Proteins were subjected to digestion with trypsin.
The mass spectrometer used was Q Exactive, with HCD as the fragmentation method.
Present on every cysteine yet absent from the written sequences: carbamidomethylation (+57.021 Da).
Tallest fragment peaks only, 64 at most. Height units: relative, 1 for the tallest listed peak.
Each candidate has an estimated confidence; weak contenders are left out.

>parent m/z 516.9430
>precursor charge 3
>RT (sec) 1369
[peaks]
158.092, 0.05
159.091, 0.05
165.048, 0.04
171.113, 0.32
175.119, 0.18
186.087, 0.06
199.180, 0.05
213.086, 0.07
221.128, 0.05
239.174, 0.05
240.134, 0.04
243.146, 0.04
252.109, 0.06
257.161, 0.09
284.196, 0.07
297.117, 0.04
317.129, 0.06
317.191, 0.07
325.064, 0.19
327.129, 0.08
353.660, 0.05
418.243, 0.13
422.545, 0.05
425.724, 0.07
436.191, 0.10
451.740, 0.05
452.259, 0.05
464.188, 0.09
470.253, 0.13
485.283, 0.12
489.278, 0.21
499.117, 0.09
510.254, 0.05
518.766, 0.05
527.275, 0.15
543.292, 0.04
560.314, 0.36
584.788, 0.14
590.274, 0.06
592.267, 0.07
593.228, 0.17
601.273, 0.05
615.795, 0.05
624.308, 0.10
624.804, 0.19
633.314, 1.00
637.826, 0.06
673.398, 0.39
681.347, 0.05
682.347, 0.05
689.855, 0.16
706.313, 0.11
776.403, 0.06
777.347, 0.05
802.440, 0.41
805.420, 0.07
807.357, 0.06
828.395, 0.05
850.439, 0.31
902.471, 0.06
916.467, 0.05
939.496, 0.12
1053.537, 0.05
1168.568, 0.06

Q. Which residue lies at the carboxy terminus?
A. That is arginine (R).

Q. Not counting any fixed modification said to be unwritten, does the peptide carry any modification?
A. Nope.

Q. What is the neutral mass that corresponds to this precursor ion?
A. The m/z less the proton mass (1.00728), all multiplied by 3, is 1547.807 Da.

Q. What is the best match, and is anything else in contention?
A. GLLPDNHELAATAAR [0.99]

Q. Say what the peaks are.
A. 175.119 is y1 | 317.191 is y3 | 418.243 is y4 | 489.278 is y5 | 560.314 is y6 | 673.398 is y7 | 802.440 is y8 | 939.496 is y9 | 470.253 is y9++ | 1053.537 is y10 | 527.275 is y10++ | 1168.568 is y11 | 584.788 is y11++ | 633.314 is y12++ | 422.545 is y12+++ | 689.855 is y13++ | 171.113 is b2 | 284.196 is b3 | 158.092 is y1-NH3 | 543.292 is y6-NH3 | 518.766 is y10-NH3++ | 624.308 is y12-H2O++ | 624.804 is y12-NH3++ | 681.347 is y13-NH3++ | 213.086 is internal PD | 252.109 is internal NH | 327.129 is internal PDN | 464.188 is internal PDNH | 593.228 is internal PDNHE | 706.313 is internal PDNHEL